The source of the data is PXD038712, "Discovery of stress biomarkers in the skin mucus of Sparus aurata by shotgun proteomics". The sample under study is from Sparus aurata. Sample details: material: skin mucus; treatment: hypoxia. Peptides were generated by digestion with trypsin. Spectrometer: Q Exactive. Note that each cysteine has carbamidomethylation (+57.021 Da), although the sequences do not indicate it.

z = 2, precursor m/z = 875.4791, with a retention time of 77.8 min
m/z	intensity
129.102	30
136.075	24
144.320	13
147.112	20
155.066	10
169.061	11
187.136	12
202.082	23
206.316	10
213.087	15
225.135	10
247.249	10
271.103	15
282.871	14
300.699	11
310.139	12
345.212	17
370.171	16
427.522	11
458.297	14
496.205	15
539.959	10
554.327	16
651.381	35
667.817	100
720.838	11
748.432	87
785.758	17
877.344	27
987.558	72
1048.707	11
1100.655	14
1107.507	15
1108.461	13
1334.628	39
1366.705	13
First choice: NSSVYVLPAAPPPPVNK
Match confidence: high
Could also be: none
Formula: C81H128N20O23 | Monoisotopic mass: 1748.9461 Da | Precursor error: -1.4 ppm | Matched intensity: 43% | Bond coverage: 6 of 16 | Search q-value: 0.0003 | Protein match: ArfGAP with SH3 domain, ankyrin repeat and PH domain 2b (asap2b, A0A671VZ50) | Residues: 817-833 | Protein's organism: Sparus aurata | Observed mass: 1748.944 Da | Order not fixed by the main ion series: N1-S2, S3-L7, P8-A10, P13-N16
Peaks accounted for: 147.112 -> y1 | 554.327 -> y5 | 651.381 -> y6 | 748.432 -> y7 | 987.558 -> y10 | 202.082 -> b2 | 129.102 -> y1-H2O | 271.103 -> b3-H2O | 370.171 -> b4-H2O | 136.075 -> immonium Y